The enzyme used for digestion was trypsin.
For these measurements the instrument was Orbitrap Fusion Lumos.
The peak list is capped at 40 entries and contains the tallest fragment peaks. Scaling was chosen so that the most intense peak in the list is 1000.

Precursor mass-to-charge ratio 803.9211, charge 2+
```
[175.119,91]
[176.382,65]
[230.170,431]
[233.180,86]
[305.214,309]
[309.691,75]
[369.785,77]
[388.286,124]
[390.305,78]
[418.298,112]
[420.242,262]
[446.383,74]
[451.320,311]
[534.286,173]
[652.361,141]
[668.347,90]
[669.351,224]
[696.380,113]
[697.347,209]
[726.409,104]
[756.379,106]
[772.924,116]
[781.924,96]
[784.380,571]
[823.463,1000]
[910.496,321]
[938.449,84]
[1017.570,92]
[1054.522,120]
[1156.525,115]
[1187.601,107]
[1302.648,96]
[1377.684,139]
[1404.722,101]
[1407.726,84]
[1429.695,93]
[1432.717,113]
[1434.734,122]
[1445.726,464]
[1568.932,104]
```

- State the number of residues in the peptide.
  Peptide length = 8 residues.

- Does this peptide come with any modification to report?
  Yes, the peptide bears a TMTpro tag on the N-terminus, dioxidation on W7 and a TMTpro tag on K8.

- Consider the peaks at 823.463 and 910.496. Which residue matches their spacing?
  It works out to 87.033, which fits serine (S) (residue mass 87.032).

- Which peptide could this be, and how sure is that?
  [+304.2071]-DNYSPGW[+31.9898]K[+304.2071] (prob. 90%)

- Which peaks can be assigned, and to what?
  * 451.320 = y1
* 726.409 = y3
* 823.463 = y4
* 910.496 = y5
* 1187.601 = y7
* 420.242 = b1
* 534.286 = b2
* 697.347 = b3
* 784.380 = b4
* 938.449 = b6
* 1156.525 = b7
* 652.361 = y2-NH3
* 669.351 = a3
* 305.214 = intact tag

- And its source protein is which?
  Bifunctional glutamate/proline--tRNA ligase (Eprs1, Q8CGC7), residues 1347 to 1354.

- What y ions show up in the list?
  y1, y3, y4, y5 and y7.

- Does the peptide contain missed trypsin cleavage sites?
  Zero missed sites.